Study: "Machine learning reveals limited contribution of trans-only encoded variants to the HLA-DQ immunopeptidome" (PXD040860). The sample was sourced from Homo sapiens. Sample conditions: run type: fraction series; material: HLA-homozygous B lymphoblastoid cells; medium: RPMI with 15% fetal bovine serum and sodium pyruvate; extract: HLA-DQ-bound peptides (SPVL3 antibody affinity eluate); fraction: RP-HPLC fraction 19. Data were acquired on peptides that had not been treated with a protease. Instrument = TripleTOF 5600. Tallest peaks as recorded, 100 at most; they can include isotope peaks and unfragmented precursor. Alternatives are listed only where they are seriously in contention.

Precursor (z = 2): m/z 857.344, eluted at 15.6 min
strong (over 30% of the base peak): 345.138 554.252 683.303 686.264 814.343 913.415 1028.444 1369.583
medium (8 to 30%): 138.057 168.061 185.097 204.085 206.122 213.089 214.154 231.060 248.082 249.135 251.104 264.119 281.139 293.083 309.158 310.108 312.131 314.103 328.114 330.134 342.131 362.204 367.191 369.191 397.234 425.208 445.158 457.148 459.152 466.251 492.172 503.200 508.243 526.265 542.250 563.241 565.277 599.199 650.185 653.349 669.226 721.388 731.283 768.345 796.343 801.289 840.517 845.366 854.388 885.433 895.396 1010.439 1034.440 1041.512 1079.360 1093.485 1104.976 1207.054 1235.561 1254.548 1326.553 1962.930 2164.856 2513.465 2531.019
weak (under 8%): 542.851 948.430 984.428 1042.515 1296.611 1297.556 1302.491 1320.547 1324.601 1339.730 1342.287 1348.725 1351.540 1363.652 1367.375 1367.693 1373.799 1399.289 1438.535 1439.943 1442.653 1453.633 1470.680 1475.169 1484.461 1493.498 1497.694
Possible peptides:
* SSHLEEMVDPEDPDN 99%
Chemical formula: C69H104N18O31S; Calculated monoisotopic mass: 1712.6836 Da; Backbone bonds with an ion: 10 of 14; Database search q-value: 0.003; Source protein: Interferon alpha/beta receptor 2 (IFNAR2, P48551); Protein's organism: Homo sapiens; Precursor neutral mass: 1712.673 Da
Identified fragments: 213.089 [internal DP], 231.060 [y2-NH3], 312.131 [b3], 328.114 [y3-NH3], 342.131 [internal DPE], 345.138 [y3], 425.208 [b4], 526.265 [a5], 554.252 [b5], 563.241 [b10²⁺], 669.226 [y6-NH3], 683.303 [b6], 686.264 [y6], 796.343 [b7-H2O], 801.289 [y7], 814.343 [b7], 895.396 [b8-H2O], 913.415 [b8], 1010.439 [b9-H2O], 1028.444 [b9], 1254.548 [b11], 1351.540 [b12-H2O], 1369.583 [b12]